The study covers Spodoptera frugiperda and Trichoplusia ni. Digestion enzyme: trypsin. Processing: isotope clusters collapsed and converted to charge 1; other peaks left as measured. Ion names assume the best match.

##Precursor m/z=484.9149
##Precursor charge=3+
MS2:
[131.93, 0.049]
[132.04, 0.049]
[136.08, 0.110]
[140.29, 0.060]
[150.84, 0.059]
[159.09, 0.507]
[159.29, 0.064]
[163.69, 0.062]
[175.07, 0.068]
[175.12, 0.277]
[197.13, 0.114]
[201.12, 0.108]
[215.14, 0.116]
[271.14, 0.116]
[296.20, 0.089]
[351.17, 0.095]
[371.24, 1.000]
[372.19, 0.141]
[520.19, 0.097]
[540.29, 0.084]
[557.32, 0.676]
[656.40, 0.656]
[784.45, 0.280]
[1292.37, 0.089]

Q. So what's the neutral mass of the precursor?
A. 1451.723 Da. Working: subtract the proton mass 1.00728 from the m/z, then multiply by 3.

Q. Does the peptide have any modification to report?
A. No reportable modification.

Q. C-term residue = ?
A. Arginine, i.e. R.

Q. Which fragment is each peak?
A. 175.12 y1 +R | 371.24 y3 +PV | 557.32 y4 +W | 656.40 y5 +V | 784.45 y6 +Q | 175.07 b2 +SS | 540.29 y4-NH3 | 197.13 PV internal | 136.08 immonium Y | 159.09 immonium W

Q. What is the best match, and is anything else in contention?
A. SSYSMLQVWPVR (secure)